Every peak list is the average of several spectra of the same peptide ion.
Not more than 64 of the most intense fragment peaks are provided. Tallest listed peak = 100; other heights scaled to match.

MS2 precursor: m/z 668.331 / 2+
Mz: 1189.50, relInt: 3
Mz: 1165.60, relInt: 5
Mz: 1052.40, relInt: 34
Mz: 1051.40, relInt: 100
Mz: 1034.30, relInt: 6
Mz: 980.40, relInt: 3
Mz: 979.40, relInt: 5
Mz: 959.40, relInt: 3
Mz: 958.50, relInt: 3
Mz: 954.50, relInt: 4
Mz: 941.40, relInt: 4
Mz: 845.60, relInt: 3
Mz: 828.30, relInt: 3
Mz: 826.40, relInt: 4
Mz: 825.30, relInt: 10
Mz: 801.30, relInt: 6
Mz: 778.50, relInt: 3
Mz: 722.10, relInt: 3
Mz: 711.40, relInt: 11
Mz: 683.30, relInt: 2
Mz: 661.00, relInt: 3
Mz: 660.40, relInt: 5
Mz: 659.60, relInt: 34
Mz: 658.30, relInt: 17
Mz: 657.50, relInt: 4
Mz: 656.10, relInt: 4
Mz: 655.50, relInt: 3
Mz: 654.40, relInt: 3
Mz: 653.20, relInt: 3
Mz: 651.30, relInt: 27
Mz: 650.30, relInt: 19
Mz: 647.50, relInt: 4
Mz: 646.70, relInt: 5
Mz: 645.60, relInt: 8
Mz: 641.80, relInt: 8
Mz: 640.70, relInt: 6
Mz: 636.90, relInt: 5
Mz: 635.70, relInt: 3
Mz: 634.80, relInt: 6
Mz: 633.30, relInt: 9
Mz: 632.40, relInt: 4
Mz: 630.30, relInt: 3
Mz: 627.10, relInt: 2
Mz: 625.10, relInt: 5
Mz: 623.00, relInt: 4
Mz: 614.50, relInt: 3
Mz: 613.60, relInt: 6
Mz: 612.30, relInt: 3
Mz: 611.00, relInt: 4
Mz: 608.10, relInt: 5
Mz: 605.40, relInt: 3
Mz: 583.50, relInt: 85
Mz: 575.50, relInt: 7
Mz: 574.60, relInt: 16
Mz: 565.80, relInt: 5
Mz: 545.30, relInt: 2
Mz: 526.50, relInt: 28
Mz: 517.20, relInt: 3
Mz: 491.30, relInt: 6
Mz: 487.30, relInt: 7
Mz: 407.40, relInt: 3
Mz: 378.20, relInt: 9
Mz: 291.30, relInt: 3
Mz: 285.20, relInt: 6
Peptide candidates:
1. GLNPENGYLSGSK (0.99)
Mods: none | Chemical formula: C57H90N16O21 | Order not fixed by the main ion series: G1-L2, G7-Y8, G11-S12
Annotated peaks: 285.20 [b(3)]; 291.30 [y(3)]; 378.20 [y(4)]; 491.30 [y(5)]; 526.50 [y(10)^2+]; 583.50 [y(11)^2+]; 659.60 [p-18^2+]; 711.40 [y(7)]; 825.30 [y(8)]; 826.40 [y(8) 13C]; 828.30 [b(8)-17]; 941.40 [b(9)-17]; 954.50 [y(9)]; 958.50 [b(9)]; 1051.40 [y(10)]; 1052.40 [y(10) 13C]; 1165.60 [y(11)]; 1189.50 [b(12)]

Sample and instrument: Derived from Schizosaccharomyces pombe. The peptide ions were fragmented by CID. MS2 resolution: low (0.5 m/z tolerance).